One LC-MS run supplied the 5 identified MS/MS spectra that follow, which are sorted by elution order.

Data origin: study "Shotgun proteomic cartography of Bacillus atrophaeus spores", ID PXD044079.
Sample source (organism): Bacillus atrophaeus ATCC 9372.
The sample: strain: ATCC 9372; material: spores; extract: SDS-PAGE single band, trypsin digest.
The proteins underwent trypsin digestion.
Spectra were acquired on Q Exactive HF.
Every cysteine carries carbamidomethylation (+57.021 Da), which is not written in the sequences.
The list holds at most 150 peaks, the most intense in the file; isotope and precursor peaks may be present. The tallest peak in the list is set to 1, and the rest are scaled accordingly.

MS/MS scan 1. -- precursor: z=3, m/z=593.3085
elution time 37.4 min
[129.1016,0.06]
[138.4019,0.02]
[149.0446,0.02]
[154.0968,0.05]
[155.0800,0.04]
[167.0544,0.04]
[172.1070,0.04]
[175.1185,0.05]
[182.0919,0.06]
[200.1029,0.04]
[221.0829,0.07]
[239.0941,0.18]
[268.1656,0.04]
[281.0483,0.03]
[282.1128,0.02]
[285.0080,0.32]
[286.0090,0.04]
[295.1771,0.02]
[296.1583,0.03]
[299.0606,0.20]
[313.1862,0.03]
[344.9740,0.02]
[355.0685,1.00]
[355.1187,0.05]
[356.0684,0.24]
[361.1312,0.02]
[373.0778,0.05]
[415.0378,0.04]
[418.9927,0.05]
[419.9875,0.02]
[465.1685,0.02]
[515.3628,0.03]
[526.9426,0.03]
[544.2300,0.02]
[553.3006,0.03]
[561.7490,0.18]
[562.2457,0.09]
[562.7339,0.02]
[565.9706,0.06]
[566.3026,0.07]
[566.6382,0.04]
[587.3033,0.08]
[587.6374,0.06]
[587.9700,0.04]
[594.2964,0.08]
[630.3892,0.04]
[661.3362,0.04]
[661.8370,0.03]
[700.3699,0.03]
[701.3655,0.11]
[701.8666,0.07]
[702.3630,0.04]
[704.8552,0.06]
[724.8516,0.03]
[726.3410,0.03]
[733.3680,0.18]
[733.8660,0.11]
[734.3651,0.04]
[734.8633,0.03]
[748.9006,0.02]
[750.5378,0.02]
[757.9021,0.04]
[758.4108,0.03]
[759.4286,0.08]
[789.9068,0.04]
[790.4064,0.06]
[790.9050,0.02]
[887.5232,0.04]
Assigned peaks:
y1+ +R 175.1185
y4+ +LKV 515.3628
y5+ +D 630.3892
y6+ +E 759.4286
y7+ +K 887.5232
y9++ +AM[+15.9949] 553.3006
y11++ +TD 661.3362
y12++ +S 704.8552
y13++ +G 733.3680
y14++ +I 789.9068
y14+++ 526.9426
b2+ +QA 200.1029
b3+ +I 313.1862
y13-CH4SO++ 701.3655
y13-NH3++ 724.8516
y14-CH4SO++ 757.9021
b2-H2O+ 182.0919
b3-H2O+ 295.1771
b3-NH3+ 296.1583
b8-H2O+ 726.3410
a2+ 172.1070
precursor-H2O+++ 587.3033
internal-GSTD 361.1312
precursor-H2O+++ iso1 587.6374
precursor-H2O+++ iso2 587.9700
y11++ iso1 661.8370
y13-CH4SO++ iso1 701.8666
y13-CH4SO++ iso2 702.3630
y13++ iso1 733.8660
y13++ iso2 734.3651
y13++ iso3 734.8633
y14-CH4SO++ iso1 758.4108
y14++ iso1 790.4064
y14++ iso2 790.9050
Proposed peptide: QAIGSTDAM[+15.9949]KEDLKVR
ID confidence: 99%
Runners-up: none
Formula: C73H128N22O27S; Share of listed intensity explained: 34%; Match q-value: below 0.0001

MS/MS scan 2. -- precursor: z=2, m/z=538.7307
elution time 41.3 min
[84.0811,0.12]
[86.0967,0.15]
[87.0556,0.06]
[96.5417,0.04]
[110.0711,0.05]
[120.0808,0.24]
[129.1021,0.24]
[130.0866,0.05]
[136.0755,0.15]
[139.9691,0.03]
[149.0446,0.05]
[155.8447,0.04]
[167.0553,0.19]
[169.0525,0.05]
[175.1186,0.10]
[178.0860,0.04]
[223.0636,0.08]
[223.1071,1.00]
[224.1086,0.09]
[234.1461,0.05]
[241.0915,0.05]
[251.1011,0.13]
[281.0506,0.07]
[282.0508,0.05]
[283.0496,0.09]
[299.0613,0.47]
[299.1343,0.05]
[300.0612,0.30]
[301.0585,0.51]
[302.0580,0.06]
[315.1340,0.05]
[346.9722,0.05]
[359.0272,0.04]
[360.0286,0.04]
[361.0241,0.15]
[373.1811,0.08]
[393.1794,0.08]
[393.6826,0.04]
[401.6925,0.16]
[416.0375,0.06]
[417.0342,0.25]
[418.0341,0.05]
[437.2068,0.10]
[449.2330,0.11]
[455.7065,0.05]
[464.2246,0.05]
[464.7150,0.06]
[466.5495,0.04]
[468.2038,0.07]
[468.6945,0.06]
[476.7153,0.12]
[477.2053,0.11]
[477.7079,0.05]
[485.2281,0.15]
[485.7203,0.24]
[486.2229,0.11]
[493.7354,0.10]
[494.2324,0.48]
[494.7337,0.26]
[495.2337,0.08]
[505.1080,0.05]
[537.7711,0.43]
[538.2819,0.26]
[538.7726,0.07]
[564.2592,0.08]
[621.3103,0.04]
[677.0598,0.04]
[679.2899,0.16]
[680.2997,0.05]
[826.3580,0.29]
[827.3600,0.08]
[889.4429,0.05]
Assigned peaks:
y2+ +SK 234.1461
y4+ +SQ 449.2330
y5+ +D 564.2592
y6+ +D 679.2899
y7+ +F 826.3580
b2+ +SY 251.1011
y1-H2O+ 129.1021
y1-NH3+ 130.0866
a2+ 223.1071
imm K-NH3 84.0811
imm F 120.0808
imm Y 136.0755
a2+ iso1 224.1086
y7+ iso1 827.3600
Proposed peptide: SYFDDSQSK
ID confidence: 99%
Runners-up: none
Formula: C46H65N11O19; Share of listed intensity explained: 29%; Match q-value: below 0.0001

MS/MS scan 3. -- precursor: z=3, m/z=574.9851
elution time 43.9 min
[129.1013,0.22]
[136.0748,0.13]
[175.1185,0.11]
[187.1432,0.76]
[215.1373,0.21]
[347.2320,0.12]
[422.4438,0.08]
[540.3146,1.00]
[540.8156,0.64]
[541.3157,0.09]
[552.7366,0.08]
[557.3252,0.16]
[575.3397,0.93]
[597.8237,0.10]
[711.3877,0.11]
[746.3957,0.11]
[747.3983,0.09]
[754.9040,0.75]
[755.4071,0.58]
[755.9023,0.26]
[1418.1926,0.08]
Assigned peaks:
y1+ +R 175.1185
y9++ 540.3146
y10++ +D 597.8237
y13++ +GGI 711.3877
y14++ +S 754.9040
b2+ +TL 215.1373
y14-NH3++ 746.3957
a2+ 187.1432
y9++ iso1 540.8156
y9++ iso2 541.3157
y14++ iso1 755.4071
y14++ iso2 755.9023
Proposed peptide: TLSGGIDPAAFHRPKR
ID confidence: 90%
Runners-up: none
Formula: C76H123N25O21; Share of listed intensity explained: 71%; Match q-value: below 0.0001

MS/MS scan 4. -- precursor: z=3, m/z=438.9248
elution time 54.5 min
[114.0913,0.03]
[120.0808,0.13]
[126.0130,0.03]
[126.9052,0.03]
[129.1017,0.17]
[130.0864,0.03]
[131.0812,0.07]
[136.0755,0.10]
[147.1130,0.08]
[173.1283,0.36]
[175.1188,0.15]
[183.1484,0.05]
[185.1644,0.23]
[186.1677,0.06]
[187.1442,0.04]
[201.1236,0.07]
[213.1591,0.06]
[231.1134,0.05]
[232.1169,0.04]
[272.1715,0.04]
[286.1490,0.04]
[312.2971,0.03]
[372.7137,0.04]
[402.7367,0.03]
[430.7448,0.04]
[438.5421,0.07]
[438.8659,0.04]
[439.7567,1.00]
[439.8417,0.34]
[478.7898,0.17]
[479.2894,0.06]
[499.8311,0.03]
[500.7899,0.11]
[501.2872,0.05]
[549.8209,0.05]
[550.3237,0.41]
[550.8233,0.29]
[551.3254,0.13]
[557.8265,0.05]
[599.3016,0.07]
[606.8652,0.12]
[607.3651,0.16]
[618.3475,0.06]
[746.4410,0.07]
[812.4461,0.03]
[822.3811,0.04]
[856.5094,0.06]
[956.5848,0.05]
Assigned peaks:
y1+ +K 147.1130
y5+ 618.3475
y6+ +K 746.4410
y8+ +PL 956.5848
y8++ 478.7898
y10++ +SA 557.8265
b2+ +SI 201.1236
y1-H2O+ 129.1017
y1-NH3+ 130.0864
a2+ 173.1283
y8++ iso1 479.2894
Proposed peptide: SISAPLKLETQK
ID confidence: 90%
Runners-up: none
Formula: C58H103N15O19; Share of listed intensity explained: 22%; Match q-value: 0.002

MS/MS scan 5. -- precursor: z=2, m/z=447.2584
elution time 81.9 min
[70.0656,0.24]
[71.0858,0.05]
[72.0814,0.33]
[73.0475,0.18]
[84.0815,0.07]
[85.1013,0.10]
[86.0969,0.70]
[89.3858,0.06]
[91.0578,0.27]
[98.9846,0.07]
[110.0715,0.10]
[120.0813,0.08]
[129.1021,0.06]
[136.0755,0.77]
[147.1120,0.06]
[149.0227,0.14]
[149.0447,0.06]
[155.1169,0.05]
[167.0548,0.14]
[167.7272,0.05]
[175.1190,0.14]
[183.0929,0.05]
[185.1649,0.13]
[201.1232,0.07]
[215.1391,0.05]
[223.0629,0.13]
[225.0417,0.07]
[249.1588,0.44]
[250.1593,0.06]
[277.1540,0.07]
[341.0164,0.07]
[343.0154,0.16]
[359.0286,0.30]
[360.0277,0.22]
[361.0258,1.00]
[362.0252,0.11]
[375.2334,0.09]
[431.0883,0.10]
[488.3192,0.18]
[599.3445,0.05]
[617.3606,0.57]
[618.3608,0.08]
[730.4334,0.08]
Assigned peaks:
y1+ +R 175.1190
y3+ +LS 375.2334
y4+ +L 488.3192
y5+ +E 617.3606
y6+ +L 730.4334
b2+ +YL 277.1540
y5-H2O+ 599.3445
a2+ 249.1588
internal-LS 201.1232
imm L/I 86.0969
imm Y 136.0755
a2+ iso1 250.1593
y5+ iso1 618.3608
Proposed peptide: YLELLSR
ID confidence: 99%
Runners-up: none
Formula: C41H68N10O12; Share of listed intensity explained: 42%; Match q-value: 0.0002